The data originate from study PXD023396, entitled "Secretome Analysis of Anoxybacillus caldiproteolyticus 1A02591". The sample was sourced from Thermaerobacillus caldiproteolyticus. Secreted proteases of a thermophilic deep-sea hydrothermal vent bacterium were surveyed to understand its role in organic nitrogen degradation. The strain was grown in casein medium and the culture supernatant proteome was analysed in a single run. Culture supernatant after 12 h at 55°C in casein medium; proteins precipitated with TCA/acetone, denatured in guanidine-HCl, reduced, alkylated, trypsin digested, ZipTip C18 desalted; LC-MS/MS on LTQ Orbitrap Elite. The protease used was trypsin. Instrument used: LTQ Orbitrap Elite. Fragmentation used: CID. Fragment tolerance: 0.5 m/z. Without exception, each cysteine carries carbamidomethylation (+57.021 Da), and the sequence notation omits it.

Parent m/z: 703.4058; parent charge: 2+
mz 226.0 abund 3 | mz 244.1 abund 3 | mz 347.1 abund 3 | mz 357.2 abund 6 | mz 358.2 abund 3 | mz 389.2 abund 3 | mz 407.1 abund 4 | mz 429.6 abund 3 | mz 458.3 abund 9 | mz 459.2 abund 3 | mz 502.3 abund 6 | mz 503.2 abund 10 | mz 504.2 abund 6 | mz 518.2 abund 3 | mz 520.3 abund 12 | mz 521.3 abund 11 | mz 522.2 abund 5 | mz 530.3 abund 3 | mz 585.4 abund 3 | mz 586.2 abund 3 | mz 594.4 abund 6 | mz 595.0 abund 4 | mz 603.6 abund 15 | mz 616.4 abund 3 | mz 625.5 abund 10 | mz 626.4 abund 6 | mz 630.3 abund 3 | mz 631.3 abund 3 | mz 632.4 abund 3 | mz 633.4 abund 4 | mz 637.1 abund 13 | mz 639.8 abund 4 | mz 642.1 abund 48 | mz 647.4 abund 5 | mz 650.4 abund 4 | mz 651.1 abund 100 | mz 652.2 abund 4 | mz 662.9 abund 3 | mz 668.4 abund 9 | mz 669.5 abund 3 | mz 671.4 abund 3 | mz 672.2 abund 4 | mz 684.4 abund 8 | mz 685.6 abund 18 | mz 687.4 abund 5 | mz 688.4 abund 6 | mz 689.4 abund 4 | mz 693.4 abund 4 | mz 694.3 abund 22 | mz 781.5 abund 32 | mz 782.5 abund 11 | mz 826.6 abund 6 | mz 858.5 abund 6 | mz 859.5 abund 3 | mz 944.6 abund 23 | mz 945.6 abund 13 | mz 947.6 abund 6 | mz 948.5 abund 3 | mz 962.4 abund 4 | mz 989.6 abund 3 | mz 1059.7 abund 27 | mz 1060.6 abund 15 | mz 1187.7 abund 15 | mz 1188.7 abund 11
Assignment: VTRPTLIYDKIS - 98%
Formula: C64H108N16O19
Matched intensity: 59%
Protein: Pyrimidine-nucleoside phosphorylase (HNR31_000076, A0A7W0BYR0)
Protein positions: 422-433
Protein's organism: Thermaerobacillus caldiproteolyticus
Observed mass: 1404.797 Da
Order taken from the database: V1-T2, P4-L6
Labelled peaks:
mz 226.0 abund 3 = ? | mz 244.1 abund 3 = ? | mz 347.1 abund 3 = y3 | mz 357.2 abund 6 = b3 | mz 358.2 abund 3 = ? | mz 389.2 abund 3 = ? | mz 407.1 abund 4 = ? | mz 429.6 abund 3 = ? | mz 458.3 abund 9 = ? | mz 459.2 abund 3 = ? | mz 502.3 abund 6 = ? | mz 503.2 abund 10 = ? | mz 504.2 abund 6 = ? | mz 518.2 abund 3 = ? | mz 520.3 abund 12 = ? | mz 521.3 abund 11 = ? | mz 522.2 abund 5 = ? | mz 530.3 abund 3 = ? | mz 585.4 abund 3 = ? | mz 586.2 abund 3 = ? | mz 594.4 abund 6 = ? | mz 595.0 abund 4 = ? | mz 603.6 abund 15 = y10²⁺ | mz 616.4 abund 3 = ? | mz 625.5 abund 10 = y5 | mz 626.4 abund 6 = ? | mz 630.3 abund 3 = ? | mz 631.3 abund 3 = ? | mz 632.4 abund 3 = ? | mz 633.4 abund 4 = ? | mz 637.1 abund 13 = ? | mz 639.8 abund 4 = ? | mz 642.1 abund 48 = b11-H2O²⁺ | mz 647.4 abund 5 = ? | mz 650.4 abund 4 = b6-H2O | mz 651.1 abund 100 = b11²⁺ | mz 652.2 abund 4 = ? | mz 662.9 abund 3 = ? | mz 668.4 abund 9 = b6 | mz 669.5 abund 3 = b6 isotope | mz 671.4 abund 3 = ? | mz 672.2 abund 4 = ? | mz 684.4 abund 8 = ? | mz 685.6 abund 18 = ? | mz 687.4 abund 5 = ? | mz 688.4 abund 6 = ? | mz 689.4 abund 4 = ? | mz 693.4 abund 4 = ? | mz 694.3 abund 22 = precursor-H2O²⁺ | mz 781.5 abund 32 = b7 | mz 782.5 abund 11 = b7 isotope | mz 826.6 abund 6 = ? | mz 858.5 abund 6 = ? | mz 859.5 abund 3 = ? | mz 944.6 abund 23 = b8 | mz 945.6 abund 13 = b8 isotope | mz 947.6 abund 6 = ? | mz 948.5 abund 3 = ? | mz 962.4 abund 4 = ? | mz 989.6 abund 3 = ? | mz 1059.7 abund 27 = b9 | mz 1060.6 abund 15 = b9 isotope | mz 1187.7 abund 15 = b10 | mz 1188.7 abund 11 = ?